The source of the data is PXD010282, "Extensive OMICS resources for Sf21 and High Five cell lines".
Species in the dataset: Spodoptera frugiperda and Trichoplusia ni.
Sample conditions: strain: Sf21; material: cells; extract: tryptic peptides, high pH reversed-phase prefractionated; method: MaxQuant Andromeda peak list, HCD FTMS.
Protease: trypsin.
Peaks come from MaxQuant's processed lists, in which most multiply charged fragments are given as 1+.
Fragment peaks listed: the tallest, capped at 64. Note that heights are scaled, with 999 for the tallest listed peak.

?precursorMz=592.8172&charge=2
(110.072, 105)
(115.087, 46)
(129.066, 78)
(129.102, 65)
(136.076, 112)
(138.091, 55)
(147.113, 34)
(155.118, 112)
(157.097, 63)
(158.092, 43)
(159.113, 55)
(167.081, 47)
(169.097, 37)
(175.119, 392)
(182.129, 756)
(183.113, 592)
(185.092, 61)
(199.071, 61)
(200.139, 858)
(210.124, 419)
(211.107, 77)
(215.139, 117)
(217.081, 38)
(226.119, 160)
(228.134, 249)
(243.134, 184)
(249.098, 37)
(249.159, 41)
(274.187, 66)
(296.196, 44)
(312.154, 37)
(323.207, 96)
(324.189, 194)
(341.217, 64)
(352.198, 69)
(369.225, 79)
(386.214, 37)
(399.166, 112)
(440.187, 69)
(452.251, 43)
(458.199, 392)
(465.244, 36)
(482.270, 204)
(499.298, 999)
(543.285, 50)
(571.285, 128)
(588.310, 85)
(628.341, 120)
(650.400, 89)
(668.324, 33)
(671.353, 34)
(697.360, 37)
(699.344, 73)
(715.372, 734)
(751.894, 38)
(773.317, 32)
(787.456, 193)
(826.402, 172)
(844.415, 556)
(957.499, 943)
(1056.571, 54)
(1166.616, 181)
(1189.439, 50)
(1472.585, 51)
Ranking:
#1 QVLESEPQVR, probability 99%
PTMs: none
Molecular formula: C50H85N15O18
Precursor error: +0.1 ppm
Intensity explained: 62%
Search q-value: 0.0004
Residues the ladder does not order: P7-Q8
Peak labels: 499.298: y(4), 957.499: y(8), 200.139: a(2), 715.372: y(6), 844.415: y(7), 210.124: b(2)-H2O, 175.119: y(1), 228.134: b(2), 482.270: y(4)-NH3, 324.189: b(3)-NH3, 243.134: internal LE, 826.402: y(7)-H2O, 226.119: internal PQ, 628.341: y(5), 215.139: internal LE-CO, 323.207: b(3)-H2O, 211.107: b(2)-NH3, 274.187: y(2), 341.217: b(3), 199.071: internal ES-H2O, 1056.571: y(9), 452.251: b(4)-H2O, 158.092: y(1)-NH3, 217.081: internal ES, 697.360: y(6)-H2O, 668.324: b(6)-H2O